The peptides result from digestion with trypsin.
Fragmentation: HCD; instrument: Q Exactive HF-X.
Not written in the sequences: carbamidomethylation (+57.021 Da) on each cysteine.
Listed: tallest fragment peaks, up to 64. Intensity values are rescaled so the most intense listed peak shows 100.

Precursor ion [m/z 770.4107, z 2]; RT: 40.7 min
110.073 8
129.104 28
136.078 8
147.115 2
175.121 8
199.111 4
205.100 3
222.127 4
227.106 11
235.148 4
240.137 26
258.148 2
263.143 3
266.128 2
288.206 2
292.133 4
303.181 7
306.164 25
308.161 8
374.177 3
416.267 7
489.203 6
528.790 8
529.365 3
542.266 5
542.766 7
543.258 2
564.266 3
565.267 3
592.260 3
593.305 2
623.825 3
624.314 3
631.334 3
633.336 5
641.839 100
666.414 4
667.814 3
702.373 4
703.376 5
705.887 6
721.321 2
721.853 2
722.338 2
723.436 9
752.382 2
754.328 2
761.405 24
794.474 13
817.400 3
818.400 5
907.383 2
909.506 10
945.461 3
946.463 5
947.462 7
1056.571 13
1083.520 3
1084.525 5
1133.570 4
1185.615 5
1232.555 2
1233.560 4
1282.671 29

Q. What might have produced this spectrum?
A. EKPEFDAGHILGAR [secure, 99%]

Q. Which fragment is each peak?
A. 110.073: imm(H), 175.121: y1, 199.111: internal PE-CO, 227.106: internal PE, 240.137: b2-H2O, 258.148: b2, 266.128: internal AGH, 303.181: y3, 374.177: internal PEF, 416.267: y4, 489.203: internal PEFD, 528.790: y10²⁺, 641.839: y12²⁺, 666.414: y6, 705.887: y13²⁺, 723.436: y7, 761.405: precursor-H2O²⁺, 794.474: y8, 909.506: y9, 1056.571: y10, 1185.615: y11, 1282.671: y12
Another precursor seems to contribute: GFSYHQDAPLDMR, 2+, precursor 768.86. Ions: 205.100: b2, 292.133: b3, 306.164: y2, 592.260: b5, 631.334: y5, 702.373: y6, 817.400: y7, 945.461: y8